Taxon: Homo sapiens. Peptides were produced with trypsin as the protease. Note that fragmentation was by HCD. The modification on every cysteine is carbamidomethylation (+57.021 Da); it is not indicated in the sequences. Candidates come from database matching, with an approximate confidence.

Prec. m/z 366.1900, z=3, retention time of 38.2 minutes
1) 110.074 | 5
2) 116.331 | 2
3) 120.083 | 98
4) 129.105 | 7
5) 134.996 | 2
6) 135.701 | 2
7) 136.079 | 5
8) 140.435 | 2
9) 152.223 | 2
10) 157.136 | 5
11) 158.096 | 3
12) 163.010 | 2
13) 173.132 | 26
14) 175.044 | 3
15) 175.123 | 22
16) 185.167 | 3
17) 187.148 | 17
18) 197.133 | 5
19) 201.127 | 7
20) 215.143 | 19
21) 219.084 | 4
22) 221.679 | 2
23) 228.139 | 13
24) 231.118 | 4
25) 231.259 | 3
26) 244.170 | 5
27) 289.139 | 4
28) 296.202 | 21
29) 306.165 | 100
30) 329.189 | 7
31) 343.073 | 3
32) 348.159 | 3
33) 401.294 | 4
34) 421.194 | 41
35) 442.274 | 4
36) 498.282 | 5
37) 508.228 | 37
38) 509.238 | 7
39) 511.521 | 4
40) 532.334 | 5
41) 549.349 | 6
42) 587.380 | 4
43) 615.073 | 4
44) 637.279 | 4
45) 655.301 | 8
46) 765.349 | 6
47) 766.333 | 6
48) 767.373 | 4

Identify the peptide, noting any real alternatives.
{"ITVQFSDMR": "99%"}

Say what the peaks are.
306.165	y2+
120.083	immonium F
421.194	y3+
508.228	y4+
173.132	int TV-CO
175.123	y1+
296.202	b3-H2O+
215.143	b2+
187.148	a2+
228.139	int VQ
655.301	y5+
329.189	int TVQ
201.127	int TV
766.333	y6-NH3+
765.349	y6-H2O+
197.133	b2-H2O+
289.139	y2-NH3+
442.274	b4+
158.096	y1-NH3+

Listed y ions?
y1, y2, y3, y4 and y5.